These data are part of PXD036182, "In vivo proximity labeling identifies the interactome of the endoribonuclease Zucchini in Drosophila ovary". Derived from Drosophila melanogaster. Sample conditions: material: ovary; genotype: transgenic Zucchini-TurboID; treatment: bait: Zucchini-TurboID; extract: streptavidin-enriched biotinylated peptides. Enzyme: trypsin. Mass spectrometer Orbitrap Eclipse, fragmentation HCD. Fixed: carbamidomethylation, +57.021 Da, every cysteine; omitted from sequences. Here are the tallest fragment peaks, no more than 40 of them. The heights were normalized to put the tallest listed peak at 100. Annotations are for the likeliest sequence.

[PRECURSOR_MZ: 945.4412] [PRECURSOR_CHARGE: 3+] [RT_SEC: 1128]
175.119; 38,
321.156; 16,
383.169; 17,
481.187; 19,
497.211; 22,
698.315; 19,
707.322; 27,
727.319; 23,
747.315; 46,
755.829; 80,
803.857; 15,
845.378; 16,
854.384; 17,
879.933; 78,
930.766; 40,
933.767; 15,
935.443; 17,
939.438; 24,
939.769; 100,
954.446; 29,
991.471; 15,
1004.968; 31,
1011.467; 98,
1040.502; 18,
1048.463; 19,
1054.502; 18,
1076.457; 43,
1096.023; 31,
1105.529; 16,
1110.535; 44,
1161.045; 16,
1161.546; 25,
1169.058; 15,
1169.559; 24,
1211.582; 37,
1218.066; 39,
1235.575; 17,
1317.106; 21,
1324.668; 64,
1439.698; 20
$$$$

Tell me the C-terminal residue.
Arginine (R)

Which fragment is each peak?
175.119 [y1], 321.156 [y2-NH3], 383.169 [b4], 481.187 [y3-NH3], 497.211 [b5], 698.315 [b11²⁺], 727.319 [y5], 747.315 [b12-NH3²⁺], 755.829 [b12²⁺], 803.857 [b13-NH3²⁺], 854.384 [b14-NH3²⁺], 879.933 [y15²⁺], 935.443 [y16-H2O²⁺], 939.438 [p-H2O³⁺], 939.769 [p-NH3³⁺], 954.446 [y8], 1004.968 [b18²⁺], 1011.467 [y9], 1048.463 [a9], 1054.502 [b19²⁺], 1076.457 [b9], 1096.023 [b20-H2O²⁺], 1110.535 [y10], 1161.045 [y19-NH3²⁺], 1161.546 [y19-NH3²⁺ isotope], 1169.058 [b21²⁺], 1169.559 [y19²⁺], 1211.582 [y11], 1218.066 [y20-NH3²⁺], 1324.668 [y12], 1439.698 [y13]

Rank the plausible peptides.
1. SGTHNMYREYRDLTVGGAVTQCYR (confidence 0.99)

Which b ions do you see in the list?
b4, b5, b9, b11, b12, b18, b19 and b21.

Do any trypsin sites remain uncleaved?
Yes: after R8 and R11 (2 in all).